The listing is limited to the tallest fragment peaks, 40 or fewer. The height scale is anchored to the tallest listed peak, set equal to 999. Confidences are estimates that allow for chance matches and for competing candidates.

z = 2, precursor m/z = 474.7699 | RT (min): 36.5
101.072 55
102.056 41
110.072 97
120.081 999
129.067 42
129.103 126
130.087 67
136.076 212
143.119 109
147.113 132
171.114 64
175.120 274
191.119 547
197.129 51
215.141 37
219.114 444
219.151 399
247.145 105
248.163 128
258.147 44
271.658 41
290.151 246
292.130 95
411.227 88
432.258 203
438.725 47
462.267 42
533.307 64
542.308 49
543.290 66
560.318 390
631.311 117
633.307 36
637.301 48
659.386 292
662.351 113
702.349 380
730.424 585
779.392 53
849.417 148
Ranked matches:
1. AFAVQSAVR - 99%
PTMs: none | Explained intensity: 62% | Cleavages seen: 5 of 8 | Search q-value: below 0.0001 | Organism: Homo sapiens | Neutral mass: 947.525 Da
Fragment assignments:
101.072 55 immonium Q
102.056 41 ?
110.072 97 ?
120.081 999 immonium F
129.067 42 ?
129.103 126 ?
130.087 67 ?
136.076 212 ?
143.119 109 int. AV-CO
147.113 132 ?
171.114 64 int. AV
175.120 274 y1
191.119 547 a2
197.129 51 ?
215.141 37 ?
219.114 444 b2
219.151 399 ?
247.145 105 ?
248.163 128 ?
258.147 44 int. SAV
271.658 41 y5-H2O^2
290.151 246 b3
292.130 95 ?
411.227 88 ?
432.258 203 y4
438.725 47 ?
462.267 42 ?
533.307 64 ?
542.308 49 y5-H2O
543.290 66 y5-NH3
560.318 390 y5
631.311 117 ?
633.307 36 ?
637.301 48 ?
659.386 292 y6
662.351 113 ?
702.349 380 ?
730.424 585 y7
779.392 53 ?
849.417 148 ?

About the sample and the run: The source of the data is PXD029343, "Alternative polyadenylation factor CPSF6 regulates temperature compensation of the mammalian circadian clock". This sample is of Homo sapiens origin. Sample conditions: strain: U-2 OS; material: cells. Peptides were generated by digestion with trypsin. The instrument in this experiment was Q Exactive HF; ions were fragmented by HCD.